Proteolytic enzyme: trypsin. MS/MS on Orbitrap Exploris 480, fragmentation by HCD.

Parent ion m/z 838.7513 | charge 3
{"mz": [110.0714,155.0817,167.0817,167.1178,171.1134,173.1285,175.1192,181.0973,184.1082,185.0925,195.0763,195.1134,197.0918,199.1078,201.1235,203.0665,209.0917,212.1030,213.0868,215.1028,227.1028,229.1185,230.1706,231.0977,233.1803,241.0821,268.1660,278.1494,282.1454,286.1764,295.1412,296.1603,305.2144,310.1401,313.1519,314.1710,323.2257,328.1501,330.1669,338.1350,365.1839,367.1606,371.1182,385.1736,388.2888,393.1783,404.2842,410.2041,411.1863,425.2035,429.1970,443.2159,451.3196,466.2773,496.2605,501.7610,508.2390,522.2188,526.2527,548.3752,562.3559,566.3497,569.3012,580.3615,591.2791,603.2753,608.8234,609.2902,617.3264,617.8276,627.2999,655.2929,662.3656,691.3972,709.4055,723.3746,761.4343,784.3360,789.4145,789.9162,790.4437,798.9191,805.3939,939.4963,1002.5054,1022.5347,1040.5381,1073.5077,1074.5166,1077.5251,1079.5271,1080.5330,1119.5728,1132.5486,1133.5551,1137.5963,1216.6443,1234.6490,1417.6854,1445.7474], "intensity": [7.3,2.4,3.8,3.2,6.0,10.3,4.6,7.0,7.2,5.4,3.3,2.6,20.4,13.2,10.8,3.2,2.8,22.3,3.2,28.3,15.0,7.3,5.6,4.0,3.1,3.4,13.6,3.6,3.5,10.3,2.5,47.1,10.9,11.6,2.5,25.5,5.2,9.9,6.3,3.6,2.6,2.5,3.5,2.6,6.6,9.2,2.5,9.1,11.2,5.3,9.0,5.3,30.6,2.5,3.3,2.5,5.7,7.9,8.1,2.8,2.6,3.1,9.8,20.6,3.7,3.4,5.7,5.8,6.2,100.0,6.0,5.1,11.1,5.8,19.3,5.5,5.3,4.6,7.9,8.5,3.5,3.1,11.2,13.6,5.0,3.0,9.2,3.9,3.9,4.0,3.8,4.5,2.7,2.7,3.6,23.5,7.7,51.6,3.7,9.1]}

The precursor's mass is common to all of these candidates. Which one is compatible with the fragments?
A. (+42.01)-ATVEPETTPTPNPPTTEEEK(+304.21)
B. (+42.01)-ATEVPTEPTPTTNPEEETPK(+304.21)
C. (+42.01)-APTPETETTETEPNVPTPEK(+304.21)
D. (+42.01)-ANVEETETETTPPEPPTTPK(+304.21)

A, namely (+42.01)-ATVEPETTPTPNPPTTEEEK(+304.21).

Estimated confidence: confident, 99%
Matched peaks: {"int PP-CO": 167.12, "int TP-CO": 171.11, "int TV-CO": 173.13, "int TP-H2O": 181.10, "int PN-CO": 184.11, "int PP": 195.11, "b2-H2O": 197.09, "int TP": 199.11, "int TV": 201.12, "int EP-H2O": 209.09, "int PN": 212.10, "int ET-H2O": 213.09, "b2": 215.10, "int EP": 227.10, "int VE": 229.12, "int ET": 231.10, "a3": 286.18, "int TPN-H2O": 295.14, "b3-H2O": 296.16, "whole tag": 305.21, "int PET-H2O": 310.14, "int TPN": 313.15, "b3": 314.17, "int PET": 328.15, "int TVE": 330.17, "int PTPN": 410.20, "b4-H2O": 425.20, "int PETT": 429.20, "b4": 443.22, "y1": 451.32, "int PETTP": 526.25, "y2-H2O": 562.36, "y7^2": 569.30, "y2": 580.36, "y8-H2O^2": 608.82, "y8^2": 617.83, "int PETTPT": 627.30, "int PPTTEE": 655.29, "y3-H2O": 691.40, "y3": 709.41, "y10^2": 723.37, "y5": 939.50, "y6-H2O": 1022.53, "y6": 1040.54, "y7": 1137.60, "y8-H2O": 1216.64, "y8": 1234.65, "y10": 1445.75}